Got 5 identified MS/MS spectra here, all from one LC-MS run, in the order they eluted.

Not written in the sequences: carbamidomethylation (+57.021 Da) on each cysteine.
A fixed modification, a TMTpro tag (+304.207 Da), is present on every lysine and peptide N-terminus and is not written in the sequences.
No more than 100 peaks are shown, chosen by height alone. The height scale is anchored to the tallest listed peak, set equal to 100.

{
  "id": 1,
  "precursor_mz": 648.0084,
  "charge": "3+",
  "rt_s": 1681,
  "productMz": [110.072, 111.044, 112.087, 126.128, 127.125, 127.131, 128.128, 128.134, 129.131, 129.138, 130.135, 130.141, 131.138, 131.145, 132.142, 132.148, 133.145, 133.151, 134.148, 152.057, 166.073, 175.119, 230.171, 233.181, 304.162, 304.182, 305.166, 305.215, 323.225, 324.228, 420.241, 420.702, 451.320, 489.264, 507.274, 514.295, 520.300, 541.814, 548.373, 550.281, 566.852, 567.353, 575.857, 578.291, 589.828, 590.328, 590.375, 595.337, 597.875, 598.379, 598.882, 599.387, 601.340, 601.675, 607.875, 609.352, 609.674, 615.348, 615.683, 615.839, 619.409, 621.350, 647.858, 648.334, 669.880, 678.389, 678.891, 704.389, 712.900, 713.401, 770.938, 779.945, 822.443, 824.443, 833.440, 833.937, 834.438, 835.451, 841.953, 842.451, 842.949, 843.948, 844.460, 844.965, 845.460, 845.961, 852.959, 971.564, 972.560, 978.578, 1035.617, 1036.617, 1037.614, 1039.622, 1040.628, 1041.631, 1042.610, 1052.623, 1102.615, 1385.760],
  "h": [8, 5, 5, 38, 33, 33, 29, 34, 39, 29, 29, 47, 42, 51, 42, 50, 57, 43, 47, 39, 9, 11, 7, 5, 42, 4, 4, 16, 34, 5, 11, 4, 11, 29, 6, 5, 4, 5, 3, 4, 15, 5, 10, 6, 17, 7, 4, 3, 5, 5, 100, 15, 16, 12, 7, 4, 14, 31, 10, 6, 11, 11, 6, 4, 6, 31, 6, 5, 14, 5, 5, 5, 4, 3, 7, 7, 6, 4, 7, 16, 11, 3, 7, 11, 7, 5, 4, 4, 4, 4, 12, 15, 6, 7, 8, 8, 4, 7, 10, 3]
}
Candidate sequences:
1. DS[Phospho]PRPGKPDER (98%)
Monoisotopic mass: 1940.9966 Da
Error: +3.5 ppm
Share of listed intensity explained: 59%
Protein: RNA polymerase II subunit A C-terminal domain phosphatase (CTDP1, Q9Y5B0)
Peak labels: tag reporter 133.145 | tag reporter 131.145 | tag reporter 132.148 | tag reporter 130.141 | tag reporter 134.148 | tag reporter 133.151 | tag reporter 131.138 | tag reporter 132.142 | y2 304.162 | tag reporter 129.131 | tag reporter 126.128 | tag reporter 128.134 | tag reporter 127.131 | tag reporter 127.125 | y9^2 678.389 | precursor-H3PO4^3 615.348 | tag reporter 129.138 | tag reporter 130.135 | b2-H3PO4 489.264 | tag reporter 128.128 | whole tag 305.215 | y10-H3PO4^2 712.900 | y8-NH3^2 621.350 | y1 175.119 | b1 420.241 | y7 1102.615 | precursor-H3PO4^3+i 615.683 | y9^2+i 678.891 | y9-NH3^2 669.880 | b9-H3PO4^2 770.938 | y10-H3PO4^2+i 713.401 | Imm-R-NH3 112.087 | y2+i 305.166 | b4^2 420.702

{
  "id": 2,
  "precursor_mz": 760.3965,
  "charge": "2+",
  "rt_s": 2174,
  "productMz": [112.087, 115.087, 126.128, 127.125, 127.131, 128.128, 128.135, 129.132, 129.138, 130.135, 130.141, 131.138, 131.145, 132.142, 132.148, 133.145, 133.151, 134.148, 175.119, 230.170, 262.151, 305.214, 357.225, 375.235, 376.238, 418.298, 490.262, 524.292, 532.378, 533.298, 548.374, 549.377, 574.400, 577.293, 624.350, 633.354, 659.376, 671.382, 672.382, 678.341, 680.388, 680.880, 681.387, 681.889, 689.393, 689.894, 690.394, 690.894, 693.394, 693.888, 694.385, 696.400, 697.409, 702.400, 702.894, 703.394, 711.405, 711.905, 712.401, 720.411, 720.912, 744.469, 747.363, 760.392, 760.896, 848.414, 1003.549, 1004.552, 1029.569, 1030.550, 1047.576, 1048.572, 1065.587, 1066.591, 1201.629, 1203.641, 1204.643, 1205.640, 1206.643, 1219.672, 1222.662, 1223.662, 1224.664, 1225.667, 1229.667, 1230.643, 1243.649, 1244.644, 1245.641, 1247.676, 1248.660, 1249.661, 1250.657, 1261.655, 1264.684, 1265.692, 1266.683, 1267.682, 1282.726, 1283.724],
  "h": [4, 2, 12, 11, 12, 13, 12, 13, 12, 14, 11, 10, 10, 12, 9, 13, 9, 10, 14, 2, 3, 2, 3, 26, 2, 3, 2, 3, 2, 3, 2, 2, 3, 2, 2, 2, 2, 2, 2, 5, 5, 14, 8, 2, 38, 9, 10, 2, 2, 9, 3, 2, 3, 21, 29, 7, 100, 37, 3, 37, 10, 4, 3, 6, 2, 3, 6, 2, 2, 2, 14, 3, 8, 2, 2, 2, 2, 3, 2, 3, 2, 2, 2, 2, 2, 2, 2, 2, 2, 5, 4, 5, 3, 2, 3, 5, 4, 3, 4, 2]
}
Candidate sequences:
1. LRTS[Phospho]TSDLSR (90%)
2. LRT[Phospho]STSDLSR (10%)
Monoisotopic mass: 1518.7728 Da
Error: +3.7 ppm
Share of listed intensity explained: 57%
Protein: Rho GTPase-activating protein 21 (ARHGAP21, Q5T5U3)
Peak labels for the leading candidate: precursor-H3PO4^2 711.405 | precursor-H3PO4^2+i 711.905 | y3 375.235 | tag reporter 130.135 | b7-H3PO4 1047.576 | y1 175.119 | tag reporter 129.132 | tag reporter 133.145 | tag reporter 128.128 | tag reporter 127.131 | tag reporter 128.135 | tag reporter 132.142 | tag reporter 126.128 | tag reporter 129.138 | tag reporter 127.125 | tag reporter 130.141 | tag reporter 131.138 | tag reporter 131.145 | tag reporter 134.148 | tag reporter 132.148 | tag reporter 133.151 | precursor^2 760.392 | y6 678.341 | b4-H3PO4 744.469 | Imm-R-NH3 112.087 | b7-H3PO4+i 1048.572 | y7-H3PO4 747.363 | b7-H3PO4^2 524.292 | y8-H3PO4 848.414 | b1 418.298 | b2 574.400 | y2 262.151 | y3-H2O 357.225 | precursor-H3PO4^2+2i 712.401 | precursor^2+i 760.896 | whole tag 305.214 | y5 577.293 | y4 490.262 | y3+i 376.238 | b9-H3PO4^2 624.350

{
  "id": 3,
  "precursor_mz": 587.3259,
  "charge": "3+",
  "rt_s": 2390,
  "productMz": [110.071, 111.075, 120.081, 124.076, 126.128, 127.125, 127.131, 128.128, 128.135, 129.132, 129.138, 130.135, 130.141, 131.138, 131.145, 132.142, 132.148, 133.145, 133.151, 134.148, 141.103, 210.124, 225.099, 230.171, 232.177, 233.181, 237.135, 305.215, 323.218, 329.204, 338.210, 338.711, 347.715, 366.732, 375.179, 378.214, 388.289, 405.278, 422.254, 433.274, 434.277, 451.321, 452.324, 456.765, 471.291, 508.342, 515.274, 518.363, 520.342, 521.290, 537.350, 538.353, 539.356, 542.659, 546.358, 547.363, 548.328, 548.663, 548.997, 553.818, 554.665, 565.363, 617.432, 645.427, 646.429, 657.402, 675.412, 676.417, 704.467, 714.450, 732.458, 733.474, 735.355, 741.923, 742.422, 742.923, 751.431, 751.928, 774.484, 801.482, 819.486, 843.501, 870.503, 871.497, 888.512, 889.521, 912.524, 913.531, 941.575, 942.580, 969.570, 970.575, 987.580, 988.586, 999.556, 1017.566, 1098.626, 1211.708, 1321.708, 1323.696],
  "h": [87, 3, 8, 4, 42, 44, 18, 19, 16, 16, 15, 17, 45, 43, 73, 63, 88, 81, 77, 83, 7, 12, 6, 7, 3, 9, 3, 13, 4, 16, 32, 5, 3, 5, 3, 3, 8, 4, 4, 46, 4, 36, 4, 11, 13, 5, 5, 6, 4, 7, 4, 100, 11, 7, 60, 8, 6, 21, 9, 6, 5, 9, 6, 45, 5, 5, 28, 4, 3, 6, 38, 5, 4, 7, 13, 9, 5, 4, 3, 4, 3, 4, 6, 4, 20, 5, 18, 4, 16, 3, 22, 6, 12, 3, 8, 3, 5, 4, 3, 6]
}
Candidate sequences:
1. QLVSSS[Phospho]VHSK (99%)
Monoisotopic mass: 1758.9526 Da
Error: +1.8 ppm
Share of listed intensity explained: 81%
Protein: Cdc42 effector protein 4 (CDC42EP4, Q9H3Q1)
Peak labels: y2 538.353 | tag reporter 132.148 | Imm-H 110.071 | tag reporter 134.148 | tag reporter 133.145 | tag reporter 133.151 | tag reporter 131.145 | tag reporter 132.142 | b2 546.358 | b1 433.274 | tag reporter 130.141 | b3 645.427 | tag reporter 127.125 | tag reporter 131.138 | tag reporter 126.128 | b4 732.458 | y1 451.321 | y3^2 338.210 | y3 675.412 | b6-H3PO4 888.512 | tag reporter 128.128 | tag reporter 127.131 | tag reporter 130.135 | y3-H2O^2 329.204 | tag reporter 128.135 | tag reporter 129.132 | tag reporter 129.138 | whole tag 305.215 | b7-H3PO4 987.580 | y2+i 539.356 | b2+i 547.363 | a2 518.363 | a3 617.432 | int. HS 225.099 | b4-H2O 714.450 | y3-H2O 657.402 | b3+i 646.429 | precursor-H3PO4^3 554.665 | y3^2+i 338.711 | b6-H3PO4+i 889.521 | y5-H3PO4 843.501 | b5-H2O 801.482 | y5-H3PO4^2 422.254 | y1+i 452.324 | a1 405.278 | y3+i 676.417 | y2-H2O 520.342 | b1+i 434.277 | int. VH 237.135 | a4 704.467 | y4 774.484 | b5 819.486 | y7-H3PO4 1017.566 | b7-H3PO4+i 988.586 | Imm-H+i 111.075

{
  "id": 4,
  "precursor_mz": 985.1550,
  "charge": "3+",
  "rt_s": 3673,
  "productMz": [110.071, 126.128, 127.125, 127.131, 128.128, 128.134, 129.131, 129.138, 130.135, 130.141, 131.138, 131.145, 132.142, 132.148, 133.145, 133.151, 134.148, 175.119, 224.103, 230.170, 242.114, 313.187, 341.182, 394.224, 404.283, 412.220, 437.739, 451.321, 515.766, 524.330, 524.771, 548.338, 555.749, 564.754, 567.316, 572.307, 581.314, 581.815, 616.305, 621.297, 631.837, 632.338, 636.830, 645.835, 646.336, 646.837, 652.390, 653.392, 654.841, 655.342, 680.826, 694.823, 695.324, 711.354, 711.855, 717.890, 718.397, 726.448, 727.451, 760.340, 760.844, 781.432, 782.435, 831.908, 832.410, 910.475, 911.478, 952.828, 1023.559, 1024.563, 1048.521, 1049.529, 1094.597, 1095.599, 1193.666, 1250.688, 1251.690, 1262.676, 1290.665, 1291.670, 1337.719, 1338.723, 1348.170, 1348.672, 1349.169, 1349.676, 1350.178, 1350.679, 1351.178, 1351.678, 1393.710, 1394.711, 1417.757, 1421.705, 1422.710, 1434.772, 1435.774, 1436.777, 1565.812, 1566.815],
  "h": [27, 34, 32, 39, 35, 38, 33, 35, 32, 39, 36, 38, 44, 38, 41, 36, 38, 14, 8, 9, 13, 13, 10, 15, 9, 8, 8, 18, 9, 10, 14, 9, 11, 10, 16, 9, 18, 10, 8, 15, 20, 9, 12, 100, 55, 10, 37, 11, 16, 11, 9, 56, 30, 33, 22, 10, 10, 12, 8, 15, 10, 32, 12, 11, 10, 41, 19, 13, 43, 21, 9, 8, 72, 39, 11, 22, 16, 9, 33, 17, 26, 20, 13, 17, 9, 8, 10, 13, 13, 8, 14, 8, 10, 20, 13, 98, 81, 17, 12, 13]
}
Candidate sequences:
1. RQES[Phospho]SSSLEMPSGVALEEGAHVLR (95%)
Monoisotopic mass: 2952.4337 Da
Error: +3.2 ppm
Share of listed intensity explained: 84%
Protein: Trafficking protein particle complex subunit 10 (TRAPPC10, P48553)
Peak labels: b9-H3PO4^2 645.835 | y14 1434.772 | y14+i 1435.774 | y10 1094.597 | b9^2 694.823 | b9-H3PO4^2+i 646.336 | tag reporter 132.142 | y9 1023.559 | y8 910.475 | tag reporter 133.145 | tag reporter 127.131 | tag reporter 130.141 | y10+i 1095.599 | tag reporter 128.134 | tag reporter 131.145 | tag reporter 134.148 | tag reporter 132.148 | y6 652.390 | tag reporter 131.138 | tag reporter 133.151 | tag reporter 128.128 | tag reporter 129.138 | tag reporter 126.128 | b10-H3PO4^2 711.354 | tag reporter 129.131 | b9-H3PO4 1290.665 | y7 781.432 | tag reporter 127.125 | tag reporter 130.135 | b9^2+i 695.324 | Imm-H 110.071 | y13 1337.719 | b10-H3PO4^2+i 711.855 | y12 1250.688 | y9+i 1024.563 | b10-H3PO4 1421.705 | y13+i 1338.723 | y8+i 911.478 | b8-H3PO4^2 581.314 | b9-H3PO4+i 1291.670 | y14+2i 1436.777 | y12+i 1251.690 | b10^2 760.340 | b4-H3PO4^2 394.224 | b8-H2O^2 621.297 | y1 175.119 | b7-H3PO4^2 524.771 | b10-H3PO4+i 1422.710 | int. PSG 242.114 | y15+i 1566.815 | y7+i 782.435 | y15 1565.812 | y6+i 653.392 | b13-H3PO4^2 831.908 | y11 1193.666 | b9-H3PO4^2+2i 646.837 | y14-NH3 1417.757 | y14^2+i 718.397 | b10^2+i 760.844 | int. PSGV 341.182 | y14^2 717.890 | b13-H3PO4^2+i 832.410 | b7-H2O^2 564.754 | y4 524.330 | b8-H3PO4^2+i 581.815 | int. PSGVA 412.220 | b5-H3PO4^2 437.739 | int. PSG-H2O 224.103

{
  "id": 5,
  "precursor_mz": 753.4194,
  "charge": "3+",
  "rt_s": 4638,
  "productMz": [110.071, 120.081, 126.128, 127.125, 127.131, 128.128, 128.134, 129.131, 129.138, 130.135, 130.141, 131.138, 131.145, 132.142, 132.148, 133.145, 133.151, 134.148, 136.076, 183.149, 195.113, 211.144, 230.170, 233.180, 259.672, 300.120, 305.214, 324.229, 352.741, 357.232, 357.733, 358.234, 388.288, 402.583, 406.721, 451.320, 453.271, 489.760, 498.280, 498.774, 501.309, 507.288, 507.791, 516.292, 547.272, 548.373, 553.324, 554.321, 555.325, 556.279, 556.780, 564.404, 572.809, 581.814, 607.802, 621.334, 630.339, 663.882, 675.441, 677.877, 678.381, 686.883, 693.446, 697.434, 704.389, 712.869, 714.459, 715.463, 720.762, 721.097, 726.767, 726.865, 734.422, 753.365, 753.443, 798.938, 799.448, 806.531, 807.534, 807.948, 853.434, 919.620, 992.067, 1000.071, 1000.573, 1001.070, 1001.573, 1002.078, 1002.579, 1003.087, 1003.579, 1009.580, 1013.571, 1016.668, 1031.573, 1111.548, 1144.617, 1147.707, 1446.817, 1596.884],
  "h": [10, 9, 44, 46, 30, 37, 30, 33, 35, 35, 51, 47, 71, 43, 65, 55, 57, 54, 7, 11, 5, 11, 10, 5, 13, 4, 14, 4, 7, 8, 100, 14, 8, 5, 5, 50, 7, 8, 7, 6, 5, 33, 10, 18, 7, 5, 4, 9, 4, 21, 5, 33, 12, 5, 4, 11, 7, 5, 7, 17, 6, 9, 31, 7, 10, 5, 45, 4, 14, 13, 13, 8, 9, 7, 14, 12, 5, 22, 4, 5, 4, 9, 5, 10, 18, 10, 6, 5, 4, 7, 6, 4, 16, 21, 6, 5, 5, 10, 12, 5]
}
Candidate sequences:
1. GRLT[Phospho]PSDMPLLELK (99%)
Monoisotopic mass: 2257.2402 Da
Error: -1.7 ppm
Share of listed intensity explained: 82%
Protein: Activating signal cointegrator 1 complex subunit 2 (ASCC2, Q9H1I8)
Peak labels: b4-H3PO4^2 357.733 | tag reporter 131.145 | tag reporter 132.148 | tag reporter 133.151 | tag reporter 133.145 | tag reporter 134.148 | tag reporter 130.141 | y1 451.320 | tag reporter 131.138 | tag reporter 127.125 | b4-H3PO4 714.459 | tag reporter 126.128 | tag reporter 132.142 | tag reporter 128.128 | tag reporter 129.138 | tag reporter 130.135 | y2 564.404 | tag reporter 129.131 | b7-H3PO4^2 507.288 | y3 693.446 | tag reporter 127.131 | tag reporter 128.134 | y4 806.531 | b7^2 556.279 | y6 1016.668 | b10-H3PO4^2 677.877 | b7-H3PO4 1013.571 | precursor-H3PO4^3 720.762 | b4-H3PO4^2+i 358.234 | whole tag 305.214 | precursor-H3PO4^3+i 721.097 | b2^2 259.672 | b8-H3PO4^2 572.809 | b12-H3PO4^2 798.938 | y10 1446.817 | b9-H3PO4^2 621.334 | int. PL 211.144 | int. PL-CO 183.149 | y7 1147.707 | b7-H3PO4^2+i 507.791 | y5 919.620 | b11-H3PO4^2 734.422 | b6-H2O^2 489.760 | b10^2 726.865 | b7-H2O^2 547.272 | y3-H2O 675.441 | int. PLLE 453.271 | b10-H3PO4^2+i 678.381 | b8-H3PO4 1144.617 | b12-H3PO4 1596.884 | b2-NH3 501.309 | b7^2+i 556.780 | b4^2 406.721 | b7 1111.548 | int. PSD 300.120 | int. PLL 324.229 | b4-H3PO4+i 715.463 | y4+i 807.534

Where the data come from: The sample comes from Homo sapiens. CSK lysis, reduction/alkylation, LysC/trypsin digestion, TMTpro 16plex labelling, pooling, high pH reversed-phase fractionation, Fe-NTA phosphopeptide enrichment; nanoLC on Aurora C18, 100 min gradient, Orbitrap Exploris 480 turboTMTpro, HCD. Experimental condition: strain: HEC-50B; material: cells; time: 12 days culture; extract: phosphopeptides (Fe-NTA enrichment); mixed conditions: wild type and MAPK14 knockout, 2D monolayer and 3D spheroid; fraction: 3. enzyme=trypsin. These are HCD spectra acquired on Orbitrap Exploris 480.